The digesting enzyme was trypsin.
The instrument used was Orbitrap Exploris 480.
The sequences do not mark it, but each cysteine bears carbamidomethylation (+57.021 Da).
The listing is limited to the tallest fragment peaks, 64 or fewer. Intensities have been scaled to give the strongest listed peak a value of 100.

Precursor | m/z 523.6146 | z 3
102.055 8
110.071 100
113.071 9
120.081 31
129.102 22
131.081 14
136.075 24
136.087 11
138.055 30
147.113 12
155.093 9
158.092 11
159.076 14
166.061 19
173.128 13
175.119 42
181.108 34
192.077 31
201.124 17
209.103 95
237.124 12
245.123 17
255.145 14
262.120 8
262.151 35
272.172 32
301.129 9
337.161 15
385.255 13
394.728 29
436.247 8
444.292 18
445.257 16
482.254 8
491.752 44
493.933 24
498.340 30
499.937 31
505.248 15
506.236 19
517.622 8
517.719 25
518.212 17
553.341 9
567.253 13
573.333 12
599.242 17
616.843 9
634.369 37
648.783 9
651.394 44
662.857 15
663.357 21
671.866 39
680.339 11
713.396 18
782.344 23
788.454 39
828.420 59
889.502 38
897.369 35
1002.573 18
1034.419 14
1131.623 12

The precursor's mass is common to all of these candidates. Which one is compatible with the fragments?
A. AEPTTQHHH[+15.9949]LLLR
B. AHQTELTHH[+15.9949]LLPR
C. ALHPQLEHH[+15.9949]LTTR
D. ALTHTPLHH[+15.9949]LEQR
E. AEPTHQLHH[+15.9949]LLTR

Candidate B. Matching the b and y ions to the spectrum gives 1 for A, 16 for B, 1 for C, 2 for D and 1 for E.

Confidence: 0.90
Interpreted peaks:
175.119  y1
272.172  y2
385.255  y3
498.340  y4
651.394  y5
788.454  y6
394.728  y6 2+
889.502  y7
445.257  y7 2+
1002.573  y8
1131.623  y9
616.843  y10 2+
499.937  y12 3+
209.103  b2
337.161  b3
567.253  b5
680.339  b6
158.092  y1-NH3
255.145  y2-NH3
634.369  y5-NH3
436.247  y7-H2O 2+
671.866  y11-H2O 2+
181.108  a2
102.055  imm(E)
110.071  imm(H)